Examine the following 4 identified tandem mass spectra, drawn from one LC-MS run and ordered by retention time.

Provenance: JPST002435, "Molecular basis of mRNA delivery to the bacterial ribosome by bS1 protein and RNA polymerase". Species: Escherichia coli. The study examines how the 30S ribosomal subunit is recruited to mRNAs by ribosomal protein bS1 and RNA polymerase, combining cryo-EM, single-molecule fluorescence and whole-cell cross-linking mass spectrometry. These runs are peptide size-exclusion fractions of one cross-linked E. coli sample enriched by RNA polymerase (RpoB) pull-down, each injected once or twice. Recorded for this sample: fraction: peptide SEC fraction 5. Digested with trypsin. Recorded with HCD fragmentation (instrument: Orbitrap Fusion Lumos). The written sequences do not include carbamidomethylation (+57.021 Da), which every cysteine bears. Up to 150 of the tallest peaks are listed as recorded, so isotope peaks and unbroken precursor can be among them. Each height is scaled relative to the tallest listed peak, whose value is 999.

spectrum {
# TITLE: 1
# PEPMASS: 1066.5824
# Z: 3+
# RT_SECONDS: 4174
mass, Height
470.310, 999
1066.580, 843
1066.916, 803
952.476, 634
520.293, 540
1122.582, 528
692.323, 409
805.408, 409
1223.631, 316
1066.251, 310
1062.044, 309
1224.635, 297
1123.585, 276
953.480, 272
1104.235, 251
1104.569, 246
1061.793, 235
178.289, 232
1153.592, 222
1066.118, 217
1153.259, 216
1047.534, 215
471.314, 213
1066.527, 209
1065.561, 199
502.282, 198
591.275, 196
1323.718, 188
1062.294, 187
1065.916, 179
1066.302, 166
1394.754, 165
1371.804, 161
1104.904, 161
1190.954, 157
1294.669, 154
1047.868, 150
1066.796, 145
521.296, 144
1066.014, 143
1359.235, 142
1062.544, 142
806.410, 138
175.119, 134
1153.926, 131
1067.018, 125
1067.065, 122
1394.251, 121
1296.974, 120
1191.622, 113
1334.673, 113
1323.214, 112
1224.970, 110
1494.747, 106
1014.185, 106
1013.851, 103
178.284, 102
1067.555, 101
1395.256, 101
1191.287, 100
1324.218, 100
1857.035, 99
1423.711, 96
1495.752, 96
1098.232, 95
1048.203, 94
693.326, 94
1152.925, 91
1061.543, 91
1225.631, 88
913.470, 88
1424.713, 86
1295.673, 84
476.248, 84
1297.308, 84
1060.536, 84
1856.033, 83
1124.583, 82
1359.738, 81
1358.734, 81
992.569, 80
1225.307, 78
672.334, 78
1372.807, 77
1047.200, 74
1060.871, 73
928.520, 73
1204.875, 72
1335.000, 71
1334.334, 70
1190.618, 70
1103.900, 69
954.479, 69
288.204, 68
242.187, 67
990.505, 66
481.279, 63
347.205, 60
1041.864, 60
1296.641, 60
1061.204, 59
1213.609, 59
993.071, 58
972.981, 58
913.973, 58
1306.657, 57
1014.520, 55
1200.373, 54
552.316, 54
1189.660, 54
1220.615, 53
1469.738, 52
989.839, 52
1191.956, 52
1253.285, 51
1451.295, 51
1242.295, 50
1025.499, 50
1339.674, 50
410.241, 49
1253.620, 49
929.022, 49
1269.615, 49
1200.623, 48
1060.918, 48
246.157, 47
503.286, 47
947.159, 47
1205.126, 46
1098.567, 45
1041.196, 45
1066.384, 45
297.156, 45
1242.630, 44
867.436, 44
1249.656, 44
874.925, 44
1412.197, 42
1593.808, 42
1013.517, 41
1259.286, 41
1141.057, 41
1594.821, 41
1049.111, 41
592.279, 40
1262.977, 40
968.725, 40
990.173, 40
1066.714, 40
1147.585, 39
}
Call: AGPALAAGCTMVLKPASQTPFSALALAELAIR via the M+1 peak - highly likely, 90%
Monoisotopic mass: 3195.7148 Da
Peak labels: 175.12: y1 | 288.20: y2 | 297.16: b4 | 410.24: b5 | 481.28: b6 | 552.32: b7 | 913.47: b19^2+ | 913.97: b19^2+ iso1 | 928.52: y18^2+ | 929.02: y18^2+ iso1 | 992.57: y19^2+ | 993.07: y19^2+ iso1 | 1049.11: y20^2+ | 1066.25: prec^3+ | 1213.61: b13 | 1323.21: y25^2+ | 1323.72: y25^2+ iso1 | 1324.22: y25^2+ iso2 | 1358.73: y26^2+ | 1359.24: y26^2+ iso1 | 1359.74: y26^2+ iso2 | 1371.80: y13 | 1372.81: y13 iso1 | 1394.25: y27^2+ | 1394.75: y27^2+ iso1 | 1395.26: y27^2+ iso2 | 1856.03: y18 | 1857.04: y18 iso1

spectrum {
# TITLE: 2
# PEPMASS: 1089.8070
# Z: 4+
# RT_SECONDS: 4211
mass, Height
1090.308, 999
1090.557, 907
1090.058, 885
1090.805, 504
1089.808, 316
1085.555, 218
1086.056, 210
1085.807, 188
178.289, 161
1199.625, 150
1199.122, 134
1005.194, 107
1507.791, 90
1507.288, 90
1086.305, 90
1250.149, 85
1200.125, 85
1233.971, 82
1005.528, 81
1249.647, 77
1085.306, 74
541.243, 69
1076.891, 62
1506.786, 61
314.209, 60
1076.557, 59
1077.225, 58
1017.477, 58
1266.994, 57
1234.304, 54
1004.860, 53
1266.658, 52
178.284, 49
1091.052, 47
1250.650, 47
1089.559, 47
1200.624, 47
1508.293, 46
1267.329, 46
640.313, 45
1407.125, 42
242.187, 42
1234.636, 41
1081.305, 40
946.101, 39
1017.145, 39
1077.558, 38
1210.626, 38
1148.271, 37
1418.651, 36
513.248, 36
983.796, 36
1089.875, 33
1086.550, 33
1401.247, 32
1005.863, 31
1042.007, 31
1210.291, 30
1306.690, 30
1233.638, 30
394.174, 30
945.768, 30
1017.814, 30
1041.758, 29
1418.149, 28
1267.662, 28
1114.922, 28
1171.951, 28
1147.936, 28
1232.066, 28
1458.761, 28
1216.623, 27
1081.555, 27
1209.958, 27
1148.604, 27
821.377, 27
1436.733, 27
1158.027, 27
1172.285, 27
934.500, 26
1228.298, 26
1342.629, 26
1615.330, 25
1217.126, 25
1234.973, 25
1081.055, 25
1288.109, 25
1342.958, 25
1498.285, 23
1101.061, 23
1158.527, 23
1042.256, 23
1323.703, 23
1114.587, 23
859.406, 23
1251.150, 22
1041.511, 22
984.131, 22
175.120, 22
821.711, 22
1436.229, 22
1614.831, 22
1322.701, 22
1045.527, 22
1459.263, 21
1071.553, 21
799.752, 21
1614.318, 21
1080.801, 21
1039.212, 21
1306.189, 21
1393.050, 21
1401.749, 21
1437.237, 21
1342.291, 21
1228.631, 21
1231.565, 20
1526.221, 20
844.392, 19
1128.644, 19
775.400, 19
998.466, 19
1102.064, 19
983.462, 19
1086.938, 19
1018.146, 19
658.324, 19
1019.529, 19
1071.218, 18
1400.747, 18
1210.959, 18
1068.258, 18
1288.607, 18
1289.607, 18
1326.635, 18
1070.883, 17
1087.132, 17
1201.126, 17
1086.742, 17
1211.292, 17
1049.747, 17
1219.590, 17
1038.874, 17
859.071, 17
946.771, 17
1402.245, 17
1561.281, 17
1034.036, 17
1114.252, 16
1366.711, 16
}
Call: EPQGFVADATINTPN[+0.9840]GVLVASGKHEDMYTAINELINKLER - highly likely, 85% / something unlisted - less likely, 15%
Monoisotopic mass: 4355.1744 Da
Peak labels: 175.12: y1 | 394.17: b4-H2O | 541.24: b5-H2O | 640.31: b6-H2O | 658.32: b6 | 844.39: b8 | 998.47: b10-H2O | 1004.86: y27^3+ | 1005.19: y27^3+ iso1 | 1005.53: y27^3+ iso2 | 1005.86: y27^3+ iso3 | 1076.56: y29^3+ | 1076.89: y29^3+ iso1 | 1077.23: y29^3+ iso2 | 1077.56: y29^3+ iso3 | 1085.31: prec-H2O^4+ | 1085.56: prec-NH3^4+ | 1085.81: prec-NH3^4+ iso1 | 1086.06: prec-NH3^4+ iso2 | 1086.31: prec-NH3^4+ iso3 | 1089.81: prec^4+ | 1090.06: prec^4+ iso1 | 1090.31: prec^4+ iso2 | 1090.56: prec^4+ iso3 | 1114.25: y30^3+ | 1114.59: y30^3+ iso1 | 1114.92: y30^3+ iso2 | 1128.64: y9 | 1147.94: y31^3+ | 1148.27: y31^3+ iso1 | 1148.60: y31^3+ iso2 | 1209.96: y33^3+ | 1210.29: y33^3+ iso1 | 1210.63: y33^3+ iso2 | 1210.96: y33^3+ iso3 | 1216.62: y21^2+ | 1217.13: y21^2+ iso1 | 1233.64: y34^3+ | 1233.97: y34^3+ iso1 | 1234.30: y34^3+ iso2 | 1234.64: y34^3+ iso3 | 1266.66: y35^3+ | 1266.99: y35^3+ iso1 | 1267.33: y35^3+ iso2 | 1267.66: y35^3+ iso3 | 1322.70: y23^2+ | 1326.64: b13-H2O | 1400.75: y25^2+ | 1401.25: y25^2+ iso1 | 1401.75: y25^2+ iso2 | 1402.25: y25^2+ iso3 | 1498.29: y27-NH3^2+ | 1506.79: y27^2+ | 1507.29: y27^2+ iso1 | 1507.79: y27^2+ iso2 | 1508.29: y27^2+ iso3 | 1614.32: y29^2+ | 1614.83: y29^2+ iso1 | 1615.33: y29^2+ iso2

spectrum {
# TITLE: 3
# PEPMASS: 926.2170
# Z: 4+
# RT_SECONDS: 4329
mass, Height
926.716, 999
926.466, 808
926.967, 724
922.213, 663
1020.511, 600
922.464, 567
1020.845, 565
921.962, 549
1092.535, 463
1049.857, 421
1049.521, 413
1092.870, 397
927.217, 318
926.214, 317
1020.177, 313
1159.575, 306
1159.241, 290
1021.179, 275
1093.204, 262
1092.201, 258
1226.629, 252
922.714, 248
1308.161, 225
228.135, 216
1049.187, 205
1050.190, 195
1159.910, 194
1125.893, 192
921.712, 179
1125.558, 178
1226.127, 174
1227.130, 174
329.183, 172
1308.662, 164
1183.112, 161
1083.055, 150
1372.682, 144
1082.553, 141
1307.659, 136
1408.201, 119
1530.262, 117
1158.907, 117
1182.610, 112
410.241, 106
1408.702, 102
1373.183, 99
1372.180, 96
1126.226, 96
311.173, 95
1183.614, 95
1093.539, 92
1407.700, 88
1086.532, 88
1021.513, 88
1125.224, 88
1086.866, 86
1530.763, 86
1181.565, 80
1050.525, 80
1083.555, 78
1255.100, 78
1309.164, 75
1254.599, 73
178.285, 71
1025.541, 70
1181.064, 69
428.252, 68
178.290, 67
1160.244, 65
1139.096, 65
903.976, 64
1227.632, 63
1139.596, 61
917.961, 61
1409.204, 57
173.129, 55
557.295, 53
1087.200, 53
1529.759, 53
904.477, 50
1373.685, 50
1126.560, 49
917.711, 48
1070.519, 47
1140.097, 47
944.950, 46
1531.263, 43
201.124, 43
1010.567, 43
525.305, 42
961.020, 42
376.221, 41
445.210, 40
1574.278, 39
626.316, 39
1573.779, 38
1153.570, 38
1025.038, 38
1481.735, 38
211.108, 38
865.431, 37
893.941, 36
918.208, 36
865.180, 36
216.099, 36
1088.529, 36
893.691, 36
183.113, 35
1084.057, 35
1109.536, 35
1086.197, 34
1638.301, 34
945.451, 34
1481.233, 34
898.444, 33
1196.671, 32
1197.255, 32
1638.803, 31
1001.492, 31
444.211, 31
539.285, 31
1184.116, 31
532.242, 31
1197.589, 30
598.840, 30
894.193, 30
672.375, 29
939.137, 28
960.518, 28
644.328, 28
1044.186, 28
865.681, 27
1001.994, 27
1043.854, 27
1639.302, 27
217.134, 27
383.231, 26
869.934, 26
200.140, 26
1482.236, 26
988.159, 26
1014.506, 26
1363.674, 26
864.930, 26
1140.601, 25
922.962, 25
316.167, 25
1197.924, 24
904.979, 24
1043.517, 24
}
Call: INTVESPFAEYSSLDELFQETYKHE[+14.0157]QLITQK - highly likely, 85% / something unlisted - less likely, 15%
Monoisotopic mass: 3700.8148 Da
Peak labels: 173.13: internal TV-CO | 183.11: internal TV-H2O | 200.14: a2 | 201.12: internal TV | 211.11: b2-NH3 | 216.10: internal NT | 228.14: b2 | 311.17: b3-H2O | 316.17: internal PFA | 329.18: b3 | 376.22: y3 | 410.24: b4-H2O | 428.25: b4 | 444.21: internal NTVE | 445.21: internal PFAE | 539.29: b5-H2O | 557.30: b5 | 626.32: b6-H2O | 644.33: b6 | 903.98: y14^2+ | 904.48: y14^2+ iso1 | 904.98: y14^2+ iso2 | 921.71: prec-H2O^4+ | 921.96: prec-NH3^4+ | 922.21: prec-NH3^4+ iso1 | 922.46: prec-NH3^4+ iso2 | 922.71: prec-NH3^4+ iso3 | 926.21: prec^4+ | 926.47: prec^4+ iso1 | 926.72: prec^4+ iso2 | 926.97: prec^4+ iso3 | 960.52: y15^2+ | 961.02: y15^2+ iso1 | 1010.57: y8 | 1020.18: y25^3+ | 1020.51: y25^3+ iso1 | 1020.85: y25^3+ iso2 | 1021.18: y25^3+ iso3 | 1025.04: y16^2+ | 1025.54: y16^2+ iso1 | 1049.19: y26^3+ | 1049.52: y26^3+ iso1 | 1049.86: y26^3+ iso2 | 1050.19: y26^3+ iso3 | 1070.52: b10-H2O | 1082.55: y17^2+ | 1083.06: y17^2+ iso1 | 1083.56: y17^2+ iso2 | 1084.06: y17^2+ iso3 | 1088.53: b10 | 1092.20: y27^3+ | 1092.54: y27^3+ iso1 | 1092.87: y27^3+ iso2 | 1093.20: y27^3+ iso3 | 1109.54: b28^3+ | 1125.22: y28^3+ | 1125.56: y28^3+ iso1 | 1125.89: y28^3+ iso2 | 1126.23: y28^3+ iso3 | 1139.10: y18^2+ | 1139.60: y18^2+ iso1 | 1140.10: y18^2+ iso2 | 1140.60: y18^2+ iso3 | 1158.91: y29^3+ | 1159.24: y29^3+ iso1 | 1159.58: y29^3+ iso2 | 1159.91: y29^3+ iso3 | 1182.61: y19^2+ | 1183.11: y19^2+ iso1 | 1183.61: y19^2+ iso2 | 1184.12: y19^2+ iso3 | 1226.13: y20^2+ | 1226.63: y20^2+ iso1 | 1227.13: y20^2+ iso2 | 1227.63: y20^2+ iso3 | 1307.66: y21^2+ | 1308.16: y21^2+ iso1 | 1308.66: y21^2+ iso2 | 1309.16: y21^2+ iso3 | 1372.18: y22^2+ | 1372.68: y22^2+ iso1 | 1373.18: y22^2+ iso2 | 1373.69: y22^2+ iso3 | 1407.70: y23^2+ | 1408.20: y23^2+ iso1 | 1408.70: y23^2+ iso2 | 1409.20: y23^2+ iso3 | 1481.23: y24^2+ | 1481.74: y24^2+ iso1 | 1482.24: y24^2+ iso2 | 1529.76: y25^2+ | 1530.26: y25^2+ iso1 | 1530.76: y25^2+ iso2 | 1531.26: y25^2+ iso3

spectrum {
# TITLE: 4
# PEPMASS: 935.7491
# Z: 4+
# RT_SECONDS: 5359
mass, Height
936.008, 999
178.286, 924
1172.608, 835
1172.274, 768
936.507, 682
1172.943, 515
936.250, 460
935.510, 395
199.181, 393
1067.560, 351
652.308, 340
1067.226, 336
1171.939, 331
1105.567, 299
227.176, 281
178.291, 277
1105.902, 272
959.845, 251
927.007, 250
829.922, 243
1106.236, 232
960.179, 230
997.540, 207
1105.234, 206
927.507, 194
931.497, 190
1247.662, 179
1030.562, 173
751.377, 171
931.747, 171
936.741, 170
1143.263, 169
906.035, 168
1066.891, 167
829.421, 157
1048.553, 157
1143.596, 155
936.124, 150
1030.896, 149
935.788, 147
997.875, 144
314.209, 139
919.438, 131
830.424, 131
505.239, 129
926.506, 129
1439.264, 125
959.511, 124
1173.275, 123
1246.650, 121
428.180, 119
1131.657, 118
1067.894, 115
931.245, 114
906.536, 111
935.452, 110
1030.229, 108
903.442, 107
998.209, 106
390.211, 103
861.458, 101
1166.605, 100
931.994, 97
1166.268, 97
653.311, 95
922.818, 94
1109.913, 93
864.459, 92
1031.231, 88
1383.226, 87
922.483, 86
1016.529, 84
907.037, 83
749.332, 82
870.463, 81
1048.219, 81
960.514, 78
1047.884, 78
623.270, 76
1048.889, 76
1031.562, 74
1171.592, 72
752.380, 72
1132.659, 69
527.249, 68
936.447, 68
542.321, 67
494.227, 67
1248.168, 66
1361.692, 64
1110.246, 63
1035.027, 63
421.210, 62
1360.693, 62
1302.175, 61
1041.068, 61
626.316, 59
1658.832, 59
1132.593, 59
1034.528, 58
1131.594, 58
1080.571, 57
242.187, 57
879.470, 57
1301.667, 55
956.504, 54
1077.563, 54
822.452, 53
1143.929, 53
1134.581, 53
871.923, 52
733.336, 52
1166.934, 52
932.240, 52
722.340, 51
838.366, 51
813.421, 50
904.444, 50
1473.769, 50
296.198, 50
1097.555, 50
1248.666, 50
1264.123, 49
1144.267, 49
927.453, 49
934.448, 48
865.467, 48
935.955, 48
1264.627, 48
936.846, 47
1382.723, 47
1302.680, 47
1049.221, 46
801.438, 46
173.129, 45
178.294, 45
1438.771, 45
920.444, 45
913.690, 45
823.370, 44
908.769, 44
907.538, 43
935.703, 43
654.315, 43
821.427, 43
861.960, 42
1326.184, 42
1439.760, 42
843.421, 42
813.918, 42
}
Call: LLSLDGPTGALTHGTFTDLLDKLNPGDLLVFN[+0.9840]NTR - highly likely, 85% / something unlisted - less likely, 15%
Monoisotopic mass: 3738.9469 Da
Peak labels: 199.18: a2 | 227.18: b2 | 296.20: b3-H2O | 314.21: b3 | 390.21: y3 | 505.24: y4 | 542.32: b5 | 652.31: y5 | 653.31: y5 iso1 | 654.32: y5 iso2 | 751.38: y6 | 752.38: y6 iso1 | 801.44: y14^2+ | 864.46: y7 | 865.47: y7 iso1 | 931.25: prec-H2O^4+ | 931.50: prec-NH3^4+ | 931.75: prec-NH3^4+ iso1 | 931.99: prec-NH3^4+ iso2 | 932.24: prec-NH3^4+ iso3 | 959.51: b28^3+ | 959.85: b28^3+ iso1 | 960.18: b28^3+ iso2 | 960.51: b28^3+ iso3 | 1030.23: b30^3+ | 1030.56: b30^3+ iso1 | 1030.90: b30^3+ iso2 | 1031.23: b30^3+ iso3 | 1047.88: y29^3+ | 1048.22: y29^3+ iso1 | 1048.55: y29^3+ iso2 | 1048.89: y29^3+ iso3 | 1066.89: y30^3+ | 1067.23: y30^3+ iso1 | 1067.56: y30^3+ iso2 | 1067.89: y30^3+ iso3 | 1105.23: y31^3+ | 1105.57: y31^3+ iso1 | 1105.90: y31^3+ iso2 | 1106.24: y31^3+ iso3 | 1131.59: y10-H2O | 1132.59: y10-H2O iso1 | 1171.94: y33^3+ | 1172.27: y33^3+ iso1 | 1172.61: y33^3+ iso2 | 1172.94: y33^3+ iso3 | 1246.65: y11 | 1247.66: b24^2+ | 1248.17: b24^2+ iso1 | 1248.67: b24^2+ iso2 | 1360.69: y12 | 1361.69: y12 iso1 | 1438.77: b28^2+ | 1439.26: b28^2+ iso1 | 1439.76: b28^2+ iso2 | 1473.77: y13